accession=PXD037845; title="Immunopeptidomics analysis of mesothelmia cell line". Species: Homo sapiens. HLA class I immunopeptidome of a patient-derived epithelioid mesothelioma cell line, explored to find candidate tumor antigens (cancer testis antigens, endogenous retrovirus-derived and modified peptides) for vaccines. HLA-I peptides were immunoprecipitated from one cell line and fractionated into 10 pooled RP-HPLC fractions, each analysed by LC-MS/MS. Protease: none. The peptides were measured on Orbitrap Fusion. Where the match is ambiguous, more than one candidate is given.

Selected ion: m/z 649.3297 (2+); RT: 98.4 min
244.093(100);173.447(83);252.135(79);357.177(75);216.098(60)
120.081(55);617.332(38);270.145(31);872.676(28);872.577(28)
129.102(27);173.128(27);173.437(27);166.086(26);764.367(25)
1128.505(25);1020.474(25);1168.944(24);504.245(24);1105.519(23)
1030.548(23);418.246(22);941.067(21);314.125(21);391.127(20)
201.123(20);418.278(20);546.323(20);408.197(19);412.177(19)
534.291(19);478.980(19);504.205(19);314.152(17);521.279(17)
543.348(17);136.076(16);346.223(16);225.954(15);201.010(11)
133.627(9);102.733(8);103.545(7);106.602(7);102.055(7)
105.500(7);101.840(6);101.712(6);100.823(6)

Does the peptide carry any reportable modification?
Yes. Modification list: oxidation on M6.

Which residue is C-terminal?
F (phenylalanine).

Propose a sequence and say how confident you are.
- NEIFLM(+15.99)PATVF 0.99

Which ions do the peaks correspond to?
102.06 immonium E, 120.08 immonium F, 166.09 y1, 216.10 a2, 244.09 b2, 252.14 internal PAT-H2O, 270.15 internal PAT, 357.18 b3, 408.20 internal FLM(+15.99), 504.25 b4, 521.28 internal IFLM(+15.99), 534.29 y5, 617.33 b5, 764.37 b6

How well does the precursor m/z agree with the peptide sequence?
A theoretical m/z of 649.3285 puts the error at +1.9 ppm.